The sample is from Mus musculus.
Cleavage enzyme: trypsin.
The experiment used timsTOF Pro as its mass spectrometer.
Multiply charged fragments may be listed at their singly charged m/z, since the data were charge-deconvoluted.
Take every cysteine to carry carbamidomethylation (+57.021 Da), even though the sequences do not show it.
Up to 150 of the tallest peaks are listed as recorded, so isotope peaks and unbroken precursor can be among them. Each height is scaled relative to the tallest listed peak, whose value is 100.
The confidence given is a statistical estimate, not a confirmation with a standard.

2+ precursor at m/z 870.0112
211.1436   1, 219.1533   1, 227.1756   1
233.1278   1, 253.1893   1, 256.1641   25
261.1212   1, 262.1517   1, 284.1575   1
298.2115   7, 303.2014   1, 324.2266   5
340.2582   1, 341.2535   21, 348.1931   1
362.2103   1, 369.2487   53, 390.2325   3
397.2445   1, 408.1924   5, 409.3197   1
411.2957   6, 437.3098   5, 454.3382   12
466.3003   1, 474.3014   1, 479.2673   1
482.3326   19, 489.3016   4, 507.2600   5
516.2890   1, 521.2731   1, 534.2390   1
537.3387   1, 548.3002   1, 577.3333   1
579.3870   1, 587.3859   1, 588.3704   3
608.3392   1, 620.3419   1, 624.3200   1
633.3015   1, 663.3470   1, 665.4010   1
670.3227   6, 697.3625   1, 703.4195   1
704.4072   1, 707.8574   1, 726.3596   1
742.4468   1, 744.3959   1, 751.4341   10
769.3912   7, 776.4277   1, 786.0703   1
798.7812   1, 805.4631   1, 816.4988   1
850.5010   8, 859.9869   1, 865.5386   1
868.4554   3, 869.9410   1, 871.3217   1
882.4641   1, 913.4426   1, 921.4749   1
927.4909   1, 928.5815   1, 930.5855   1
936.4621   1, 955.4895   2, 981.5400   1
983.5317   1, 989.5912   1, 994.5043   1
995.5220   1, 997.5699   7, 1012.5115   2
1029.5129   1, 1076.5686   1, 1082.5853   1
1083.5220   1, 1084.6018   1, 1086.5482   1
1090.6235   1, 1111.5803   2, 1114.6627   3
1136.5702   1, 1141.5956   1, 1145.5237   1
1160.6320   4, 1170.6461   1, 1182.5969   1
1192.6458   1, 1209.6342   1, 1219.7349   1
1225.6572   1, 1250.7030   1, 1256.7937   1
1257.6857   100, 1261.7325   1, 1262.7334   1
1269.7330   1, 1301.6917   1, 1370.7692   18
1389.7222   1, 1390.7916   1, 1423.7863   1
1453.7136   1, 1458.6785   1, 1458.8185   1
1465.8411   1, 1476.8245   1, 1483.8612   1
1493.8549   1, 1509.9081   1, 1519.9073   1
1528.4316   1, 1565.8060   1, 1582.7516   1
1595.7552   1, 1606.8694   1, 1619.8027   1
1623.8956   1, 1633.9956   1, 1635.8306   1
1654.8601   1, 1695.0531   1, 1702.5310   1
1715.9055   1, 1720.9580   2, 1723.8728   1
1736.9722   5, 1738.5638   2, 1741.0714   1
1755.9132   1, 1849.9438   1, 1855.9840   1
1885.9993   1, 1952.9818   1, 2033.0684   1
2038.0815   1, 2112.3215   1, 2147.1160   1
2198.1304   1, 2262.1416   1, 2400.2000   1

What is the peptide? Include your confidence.
IAALLPYFVYVVSGVK (almost certain, 99%)

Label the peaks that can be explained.
211.14 → int. LP
227.18 → int. LL
233.13 → int. PY-28
256.16 → b3
261.12 → int. PY
298.21 → int. ALL
303.20 → y3
324.23 → int. LLP
341.25 → a4
369.25 → b4
390.23 → y4
408.19 → int. PYF
454.34 → a5
482.33 → b5
489.30 → y5
507.26 → int. PYFV
521.27 → int. LPYF
579.39 → b6
588.37 → y6
620.34 → y11-18^2+
670.32 → int. PYFVY
742.45 → b7
751.43 → y7
769.39 → int. PYFVYV
850.50 → y8
997.57 → y9
1160.63 → y10
1257.69 → y11
1370.77 → y12
1465.84 → y13-18
1483.86 → y13